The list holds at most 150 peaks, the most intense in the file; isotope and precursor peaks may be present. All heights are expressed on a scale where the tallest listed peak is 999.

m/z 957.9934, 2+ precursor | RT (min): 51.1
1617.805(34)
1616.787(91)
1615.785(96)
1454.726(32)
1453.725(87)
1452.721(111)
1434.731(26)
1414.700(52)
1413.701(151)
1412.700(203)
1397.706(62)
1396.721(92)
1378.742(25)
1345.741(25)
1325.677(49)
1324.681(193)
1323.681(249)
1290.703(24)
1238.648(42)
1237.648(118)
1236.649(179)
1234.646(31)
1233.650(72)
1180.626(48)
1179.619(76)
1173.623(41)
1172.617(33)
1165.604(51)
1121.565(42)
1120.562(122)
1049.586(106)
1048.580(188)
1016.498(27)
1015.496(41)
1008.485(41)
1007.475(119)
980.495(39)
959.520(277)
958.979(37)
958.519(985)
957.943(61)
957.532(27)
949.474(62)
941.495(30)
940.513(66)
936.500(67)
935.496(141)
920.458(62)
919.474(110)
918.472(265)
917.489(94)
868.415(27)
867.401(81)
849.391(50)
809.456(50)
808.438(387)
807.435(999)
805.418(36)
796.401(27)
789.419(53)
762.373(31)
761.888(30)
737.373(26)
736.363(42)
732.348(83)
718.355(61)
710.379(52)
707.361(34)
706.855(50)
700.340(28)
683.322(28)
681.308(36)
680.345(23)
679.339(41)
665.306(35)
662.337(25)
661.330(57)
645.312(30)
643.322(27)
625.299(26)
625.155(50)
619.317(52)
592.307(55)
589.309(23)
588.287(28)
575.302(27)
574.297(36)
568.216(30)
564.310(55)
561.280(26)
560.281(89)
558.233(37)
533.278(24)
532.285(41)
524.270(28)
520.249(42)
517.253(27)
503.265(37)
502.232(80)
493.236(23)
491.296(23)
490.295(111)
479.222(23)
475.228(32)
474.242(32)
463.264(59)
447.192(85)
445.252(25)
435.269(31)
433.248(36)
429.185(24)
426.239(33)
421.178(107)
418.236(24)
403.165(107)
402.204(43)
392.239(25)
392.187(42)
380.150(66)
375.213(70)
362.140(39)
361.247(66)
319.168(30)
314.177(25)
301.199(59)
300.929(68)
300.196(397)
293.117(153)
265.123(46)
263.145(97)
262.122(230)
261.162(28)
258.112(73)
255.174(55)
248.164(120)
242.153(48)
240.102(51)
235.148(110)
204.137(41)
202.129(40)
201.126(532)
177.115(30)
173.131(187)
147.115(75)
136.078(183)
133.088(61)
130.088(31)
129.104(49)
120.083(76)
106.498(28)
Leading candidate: SLVYESGMIQPGYEITK (very high, 99%)
Mods: none | Molecular formula: C86H135N19O28S | Calculated monoisotopic mass: 1913.9445 Da | Error: +14.5 ppm | Share of listed intensity explained: 58% | Bonds covered: 14 of 16
What each peak is:
* 807.435 = y7
* 201.126 = b2
* 300.196 = b3
* 808.438 = y7 isotope
* 918.472 = y8-NH3
* 1323.681 = y12
* 1324.681 = y12 isotope
* 1048.580 = y9
* 173.131 = a2
* 136.078 = Imm-Y
* 1236.649 = y11
* 293.117 = int(YE)
* 935.496 = y8
* 248.164 = y2
* 1237.648 = y11 isotope
* 1452.721 = y13
* 490.295 = y4
* 919.474 = y8-NH3 isotope
* 235.148 = int(VY-CO)
* 1049.586 = y9 isotope
* 263.145 = int(VY)
* 1615.785 = y14
* 917.489 = y8-H2O
* 1616.787 = y14 isotope
* 560.281 = int(PGYEI)
* 1453.725 = y13 isotope
* 447.192 = int(PGYE)
* 867.401 = b8
* 1179.619 = y10
* 147.115 = y1
* 936.500 = y8 isotope
* 380.150 = int(YES)
* 361.247 = y3
* 949.474 = precursor-NH3(2+)
* 718.355 = y13-NH3(2+)
* 301.199 = b3 isotope
* 463.264 = b4
* 661.330 = b6-H2O
* 592.307 = b5
* 564.310 = a5
* 789.419 = y7-H2O
* 710.379 = y6
* 849.391 = b8-H2O
* 1325.677 = y12 2nd isotope
* 129.104 = y1-H2O
* 242.153 = int(IQ)
* 1180.626 = y10 isotope
* 265.123 = int(YE-CO)
* 392.187 = int(VYE)
* 1238.648 = y11 2nd isotope
* 736.363 = b7
* 679.339 = b6
* 202.129 = b2 isotope
* 362.140 = int(YES-H2O)
* 980.495 = b9
* 574.297 = b5-H2O
* 1454.726 = y13 2nd isotope
* 130.088 = y1-NH3
* 435.269 = a4
* 575.302 = b5-H2O isotope
* 561.280 = int(PGYEI) isotope
* 1434.731 = y13-H2O
* 737.373 = b7 isotope
* 662.337 = b6-H2O isotope
* 445.252 = b4-H2O
* 491.296 = y4 isotope
* 680.345 = b6 isotope
* 479.222 = int(VYES)

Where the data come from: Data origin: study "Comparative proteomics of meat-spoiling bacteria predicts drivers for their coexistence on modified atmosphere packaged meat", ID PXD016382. Recorded for this sample: material: bacterial cells; medium: meat simulation medium; time: exponential growth phase. Protein cleavage by trypsin. Mass spectrometer Q Exactive HF-X, fragmentation HCD.